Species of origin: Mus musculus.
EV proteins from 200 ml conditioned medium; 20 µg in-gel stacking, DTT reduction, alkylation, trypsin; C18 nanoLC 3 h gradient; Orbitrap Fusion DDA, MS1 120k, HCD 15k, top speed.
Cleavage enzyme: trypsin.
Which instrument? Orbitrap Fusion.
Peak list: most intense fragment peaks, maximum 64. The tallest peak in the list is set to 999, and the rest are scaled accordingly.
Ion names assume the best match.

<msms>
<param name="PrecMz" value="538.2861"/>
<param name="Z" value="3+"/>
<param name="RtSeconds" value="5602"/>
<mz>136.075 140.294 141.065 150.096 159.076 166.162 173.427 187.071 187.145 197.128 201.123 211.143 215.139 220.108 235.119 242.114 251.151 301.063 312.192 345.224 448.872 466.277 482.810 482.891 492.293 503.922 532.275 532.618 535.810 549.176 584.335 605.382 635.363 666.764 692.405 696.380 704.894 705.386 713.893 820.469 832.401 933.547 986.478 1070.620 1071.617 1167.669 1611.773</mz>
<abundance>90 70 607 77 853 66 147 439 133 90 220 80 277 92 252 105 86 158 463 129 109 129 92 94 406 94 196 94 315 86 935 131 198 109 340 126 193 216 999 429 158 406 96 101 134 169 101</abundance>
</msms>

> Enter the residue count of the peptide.
Peptide length = 15 residues.

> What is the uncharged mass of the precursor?
The calculation (m/z − 1.00728) × 3 returns 1611.836 Da.

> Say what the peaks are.
- 345.224: y(3) +LGR
- 492.293: y(4) +F
- 605.382: y(5) +I
- 692.405: y(6) +S
- 820.469: y(7) +Q
- 933.547: y(8) +L
- 1070.620: y(9) +H
- 535.810: y(9)(2+)
- 1167.669: y(10) +P
- 584.335: y(10)(2+)
- 713.893: y(13)(2+) +GTT
- 187.071: b(2) +GE
- 704.894: y(13)-H2O(2+)
- 705.386: y(13)-NH3(2+)
- 159.076: a(2)
- 532.618: parent-NH3(3+)
- 201.123: int SI
- 235.119: int PH
- 251.151: int HL
- 1071.617: y(9) isotope

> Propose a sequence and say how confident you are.
1) GEGTTPHLQSIFLGR (99%)

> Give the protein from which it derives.
ADP-ribosyl cyclase/cyclic ADP-ribose hydrolase 2 (Bst1, Q64277), residues 31 to 45.

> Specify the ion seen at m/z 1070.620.
The signal at m/z 1070.620 corresponds to y(9), namely the last 9 residues (HLQSIFLGR), charge 1+.

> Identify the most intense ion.
m/z 713.893 is identified as y(13)(2+), representing the last 13 residues (GTTPHLQSIFLGR), charge 2+.